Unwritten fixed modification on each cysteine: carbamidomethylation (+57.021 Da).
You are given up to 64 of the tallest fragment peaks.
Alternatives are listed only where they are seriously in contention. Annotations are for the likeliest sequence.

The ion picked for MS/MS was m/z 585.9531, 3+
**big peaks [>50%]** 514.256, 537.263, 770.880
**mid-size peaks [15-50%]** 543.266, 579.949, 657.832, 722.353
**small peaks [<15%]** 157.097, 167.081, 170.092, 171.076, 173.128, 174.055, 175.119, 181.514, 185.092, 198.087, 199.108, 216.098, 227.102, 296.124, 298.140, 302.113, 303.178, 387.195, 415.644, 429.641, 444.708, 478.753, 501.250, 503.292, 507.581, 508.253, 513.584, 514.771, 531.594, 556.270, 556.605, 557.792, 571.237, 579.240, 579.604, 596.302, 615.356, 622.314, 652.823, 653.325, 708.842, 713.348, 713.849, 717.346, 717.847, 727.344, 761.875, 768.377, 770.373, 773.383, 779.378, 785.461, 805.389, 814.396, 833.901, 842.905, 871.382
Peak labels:
y1 +R 175.119
y6 773.383
y6++ 387.195
y7++ +D 444.708
y8++ +L 501.250
y9++ +L 557.792
y10++ +E 622.314
y11++ +A 657.832
y12++ +E 722.353
y13++ +P 770.880
y13+++ 514.256
y14++ +S 814.396
y14+++ 543.266
y15++ +G 842.905
b3 +AGS 216.098
y7-NH3 871.382
y12-H2O++ 713.348
y13-H2O++ 761.875
y14-H2O++ 805.389
y15-H2O++ 833.901
b3-H2O 198.087
precursor-H2O+++ 579.949
internal SP-CO 157.097
internal SP-H2O 167.081
internal SP 185.092
internal PE-CO 199.108
internal PE 227.102
internal PEA 298.140
y12-H2O++ 13C 713.849
Top candidate: AGSPEAELLDACRNPR (confident)
Modified residues: only the fixed ones
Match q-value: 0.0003
Source protein: coproporphyrinogen oxidase (Cpx1, Q9S7V1)
Protein's organism: Chlamydomonas reinhardtii
Precursor neutral mass: 1754.837 Da
Residues the ladder does not order: A11-P15

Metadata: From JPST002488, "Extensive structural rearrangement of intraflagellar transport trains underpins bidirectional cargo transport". The biological material was derived from Chlamydomonas reinhardtii. Recorded for this sample: strain: CC-4422 (dhc1b-3, mt+); genotype: dhc1b-3 temperature-sensitive dynein-2 heavy chain mutant; material: cilia; treatment: 34 °C for 10 hours, in situ DSSO cross-linking; medium: Tris-acetate-phosphate (TAP); extract: DSSO cross-linked peptides, size exclusion chromatography fraction; fraction: SEC B12. Proteolytic enzyme: trypsin. The instrument was Orbitrap Eclipse.